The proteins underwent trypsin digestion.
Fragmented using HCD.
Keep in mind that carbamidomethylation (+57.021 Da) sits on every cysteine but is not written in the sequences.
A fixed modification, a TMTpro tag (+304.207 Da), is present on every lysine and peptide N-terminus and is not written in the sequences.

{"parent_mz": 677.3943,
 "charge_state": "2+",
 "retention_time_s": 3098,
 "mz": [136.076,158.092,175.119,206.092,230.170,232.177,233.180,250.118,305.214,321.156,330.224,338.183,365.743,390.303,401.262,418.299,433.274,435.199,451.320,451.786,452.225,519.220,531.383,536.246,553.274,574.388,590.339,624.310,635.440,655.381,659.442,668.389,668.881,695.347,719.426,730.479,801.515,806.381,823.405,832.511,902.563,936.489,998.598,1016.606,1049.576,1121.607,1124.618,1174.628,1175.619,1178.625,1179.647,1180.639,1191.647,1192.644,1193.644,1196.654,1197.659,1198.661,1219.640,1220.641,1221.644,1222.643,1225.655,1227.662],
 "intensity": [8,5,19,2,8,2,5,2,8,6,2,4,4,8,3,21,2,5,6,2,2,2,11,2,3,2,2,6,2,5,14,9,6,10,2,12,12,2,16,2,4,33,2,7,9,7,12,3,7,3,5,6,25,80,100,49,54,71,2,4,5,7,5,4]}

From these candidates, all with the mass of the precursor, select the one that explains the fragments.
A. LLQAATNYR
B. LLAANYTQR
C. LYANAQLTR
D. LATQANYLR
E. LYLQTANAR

Answer: A
A count of matched b and y ions gives 15 for A, 6 for B, 4 for C, 4 for D and 4 for E.

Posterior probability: 0.99
Fragment ions: y8 936.489; b1 418.299; y1 175.119; y7 823.405; b3 659.442; b5 801.515; b4 730.479; b2 531.383; y6 695.347; p-18(2+) 668.389; immonium Y 136.076; a1 390.303; tag ion 305.214; b7 1016.606; y2-17 321.156; y5 624.310; p-17(2+) 668.881; y1-17 158.092; y3-17 435.199; b6 902.563; y2 338.183; y4 553.274; b7-18 998.598; y3 452.225; y4-17 536.246; y7-17 806.381